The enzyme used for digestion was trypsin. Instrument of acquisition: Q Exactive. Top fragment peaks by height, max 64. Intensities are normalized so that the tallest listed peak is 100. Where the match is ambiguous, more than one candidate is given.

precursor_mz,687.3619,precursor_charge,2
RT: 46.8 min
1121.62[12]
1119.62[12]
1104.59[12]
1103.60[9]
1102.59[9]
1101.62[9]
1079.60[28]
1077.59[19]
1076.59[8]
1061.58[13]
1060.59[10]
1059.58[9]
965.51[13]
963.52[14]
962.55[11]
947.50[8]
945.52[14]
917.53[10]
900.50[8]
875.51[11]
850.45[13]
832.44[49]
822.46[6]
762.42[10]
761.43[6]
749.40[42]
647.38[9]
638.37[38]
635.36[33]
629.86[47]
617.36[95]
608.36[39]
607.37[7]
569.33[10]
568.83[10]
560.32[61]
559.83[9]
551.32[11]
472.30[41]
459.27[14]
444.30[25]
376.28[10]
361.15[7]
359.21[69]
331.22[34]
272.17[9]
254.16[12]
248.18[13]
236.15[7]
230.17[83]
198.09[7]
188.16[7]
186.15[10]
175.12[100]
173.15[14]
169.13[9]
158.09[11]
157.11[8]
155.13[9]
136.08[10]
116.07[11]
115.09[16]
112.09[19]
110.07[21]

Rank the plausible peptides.
[TMT6plex]-EIYNT[Phospho]IRR, probability 99%

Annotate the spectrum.
175.12 [y1], 331.22 [y2], 444.30 [y3], 359.21 [b1], 472.30 [b2], 635.36 [b3], 749.40 [b4], 157.11 [y1-H2O], 158.09 [y1-NH3], 917.53 [y7-H3PO4], 459.27 [y7-H3PO4 2+], 832.44 [b5-H3PO4], 945.52 [b6-H3PO4], 1101.62 [b7-H3PO4], 551.32 [b7-H3PO4 2+], 607.37 [a3], 638.37 [precursor-H3PO4 2+], 112.09 [imm R-NH3], 136.08 [imm Y], 230.17 [tag ion]

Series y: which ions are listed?
y1, y2 and y3.